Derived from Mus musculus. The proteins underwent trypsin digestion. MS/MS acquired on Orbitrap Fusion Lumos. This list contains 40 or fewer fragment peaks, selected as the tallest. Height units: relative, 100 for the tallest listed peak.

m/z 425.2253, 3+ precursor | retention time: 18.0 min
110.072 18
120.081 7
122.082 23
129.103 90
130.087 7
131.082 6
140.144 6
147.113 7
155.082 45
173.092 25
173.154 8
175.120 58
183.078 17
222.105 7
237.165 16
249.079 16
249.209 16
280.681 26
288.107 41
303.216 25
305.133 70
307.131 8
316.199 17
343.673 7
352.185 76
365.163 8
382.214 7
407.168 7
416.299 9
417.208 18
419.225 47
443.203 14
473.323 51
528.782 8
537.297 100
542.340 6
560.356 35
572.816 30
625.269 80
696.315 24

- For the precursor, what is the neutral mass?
  1272.654 Da [(m/z − 1.00728) × 3].

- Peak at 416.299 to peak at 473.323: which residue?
  The residue matching the gap of 57.024 is glycine (G), residue mass 57.021.

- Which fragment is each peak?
  y1 +R = 175.120; y2 +K = 303.216; y3 +L = 416.299; y4 +G = 473.323; y4^2+ = 237.165; y5 +S = 560.356; y5^2+ = 280.681; y6^2+ +A = 316.199; y11^2+ = 537.297; y12^2+ +A = 572.816; y12^3+ = 382.214; y5-H2O = 542.340; y11-NH3^2+ = 528.782; b2-H2O = 183.078; b7-H2O = 625.269; b8-H2O = 696.315; a2 = 173.092; parent-H2O^3+ = 419.225

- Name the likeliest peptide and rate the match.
  EAGGRGDASGLKR, very strong